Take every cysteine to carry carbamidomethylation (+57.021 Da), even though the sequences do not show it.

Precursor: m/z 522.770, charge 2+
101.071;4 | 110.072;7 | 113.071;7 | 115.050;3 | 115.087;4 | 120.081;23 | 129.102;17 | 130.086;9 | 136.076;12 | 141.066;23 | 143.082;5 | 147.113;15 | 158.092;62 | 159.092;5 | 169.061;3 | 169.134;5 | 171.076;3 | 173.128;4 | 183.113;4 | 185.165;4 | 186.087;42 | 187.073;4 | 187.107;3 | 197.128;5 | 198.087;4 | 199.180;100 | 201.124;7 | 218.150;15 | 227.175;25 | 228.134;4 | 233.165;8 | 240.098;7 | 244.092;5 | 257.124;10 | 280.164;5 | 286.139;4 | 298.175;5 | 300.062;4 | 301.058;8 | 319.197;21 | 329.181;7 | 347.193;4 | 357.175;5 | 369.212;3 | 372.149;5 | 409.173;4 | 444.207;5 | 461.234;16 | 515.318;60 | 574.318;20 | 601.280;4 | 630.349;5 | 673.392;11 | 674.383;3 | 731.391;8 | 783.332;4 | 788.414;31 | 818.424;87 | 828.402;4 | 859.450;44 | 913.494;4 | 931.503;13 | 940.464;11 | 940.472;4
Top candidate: NAADVLNEAK (prob. 99%)
Elemental formula: C43H73N13O17
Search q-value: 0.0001
Taxon: Danio rerio
Observed mass: 1043.525 Da
Fragment assignments: 147.113 = y1, 218.150 = y2, 347.193 = y3, 461.234 = y4, 574.318 = y5, 673.392 = y6, 788.414 = y7, 859.450 = y8, 186.087 = b2, 257.124 = b3, 372.149 = b4, 129.102 = y1-H2O, 130.086 = y1-NH3, 201.124 = y2-NH3, 329.181 = y3-H2O, 444.207 = y4-NH3, 169.061 = b2-NH3, 240.098 = b3-NH3, 158.092 = a2, 286.139 = internal-ADV, 357.175 = internal-LNE

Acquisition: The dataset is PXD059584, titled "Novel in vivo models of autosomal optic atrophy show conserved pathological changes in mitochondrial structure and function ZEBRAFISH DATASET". Species sampled: Danio rerio. Sample conditions: material: larval heads. The protein sample was treated with trypsin for digestion. For these measurements the instrument was Q Exactive. Charge deconvolution was applied to those fragments whose charge was readable.